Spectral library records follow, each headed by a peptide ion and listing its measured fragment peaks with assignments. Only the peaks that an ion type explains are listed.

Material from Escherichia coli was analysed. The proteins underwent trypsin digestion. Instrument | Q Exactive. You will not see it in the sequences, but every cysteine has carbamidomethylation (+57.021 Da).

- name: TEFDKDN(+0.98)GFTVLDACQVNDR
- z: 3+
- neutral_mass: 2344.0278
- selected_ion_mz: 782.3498
  (173.128 120) <internal TV-CO>
  (175.119 464) <y1>
  (177.102 73) <internal GF-CO>
  (183.113 43) <internal TV-H2O>
  (185.164 66) <internal VL-CO>
  (187.071 43) <internal DA>
  (201.123 163) <internal TV>
  (203.102 622) <a2>
  (204.080 15) <internal AC-CO>
  (205.097 50) <internal GF>
  (213.087 18) <b2-H2O>
  (213.160 42) <internal VL>
  (229.118 155) <internal LD>
  (231.097 671) <b2>
  (232.075 51) <internal AC>
  (244.129 44) <internal DK>
  (263.101 14) <internal FD>
  (273.120 16) <y2-NH3>
  (289.097 78) <internal CQ>
  (290.146 176) <y2>
  (300.155 66) <internal LDA>
  (328.185 52) <internal VLD>
  (347.102 44) <internal DAC>
  (378.165 45) <b3>
  (387.160 63) <y3-NH3>
  (396.175 17) <y6++>
  (404.189 365) <y3>
  (493.194 48) <b4>
  (503.256 341) <y4>
  (506.226 50) <internal FDKD>
  (569.741 30) <b10-H2O++>
  (570.235 15) <b10-NH3++>
  (613.303 39) <y5-H2O>
  (614.291 96) <y5-NH3>
  (631.314 305) <y5>
  (718.303 35) <b6-H2O>
  (736.312 95) <b6>
  (774.321 43) <y6-NH3>
  (791.345 527) <y6>
  (845.358 37) <y7-NH3>
  (851.344 41) <b7>
  (862.381 561) <y7>
  (908.372 233) <b8>
  (959.404 53) <y8-H2O>
  (960.373 61) <y8-NH3>
  (977.408 1000) <y8>
  (1037.425 40) <b9-H2O>
  (1055.433 125) <b9>
  (1072.485 30) <y9-H2O>
  (1073.475 48) <y9-NH3>
  (1090.493 530) <y9>
  (1138.467 245) <b10-H2O>
  (1156.474 162) <b10>
  (1189.565 96) <y10>
  (1227.553 14) <a11>
  (1237.537 50) <b11-H2O>
  (1255.549 112) <b11>
  (1290.610 36) <y11>
  (1483.669 14) <b13>
Conf.: very high

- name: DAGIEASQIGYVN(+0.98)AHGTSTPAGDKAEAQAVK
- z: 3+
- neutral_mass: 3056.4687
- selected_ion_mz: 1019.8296
  (216.098 96) <a3>
  (242.151 39) <internal QI>
  (243.134 37) <internal IE>
  (244.093 1000) <b3>
  (246.180 32) <y2>
  (263.140 20) <internal YV>
  (269.124 27) <internal ASQ-H2O>
  (287.134 35) <internal ASQ>
  (300.157 57) <internal GIE>
  (314.171 34) <y6-H2O++>
  (317.218 27) <y3>
  (329.181 448) <a4>
  (357.176 343) <b4>
  (371.194 77) <internal AGIE>
  (400.220 33) <internal ASQI>
  (416.176 32) <internal EASQ>
  (445.277 59) <y4>
  (458.224 95) <a5>
  (468.211 80) <b5-H2O>
  (486.221 205) <b5>
  (516.312 104) <y5>
  (529.261 146) <a6>
  (539.244 35) <b6-H2O>
  (557.257 177) <b6>
  (626.276 83) <b7-H2O>
  (644.289 84) <b7>
  (716.397 33) <y7>
  (754.337 71) <b8-H2O>
  (772.348 90) <b8>
  (844.489 149) <y8>
  (867.425 23) <b9-H2O>
  (868.422 24) <b9-H2O isotope>
  (885.429 116) <b9>
  (927.444 32) <y19++>
  (1016.527 27) <y10>
  (1087.032 69) <y22++>
  (1087.531 144) <y22++ isotope>
  (1184.623 258) <y12>
  (1251.113 25) <y25++>
  (1372.721 165) <y14>
  (1530.766 96) <y16>
  (1738.869 94) <y18>
  (1853.884 89) <y19>
Conf.: very high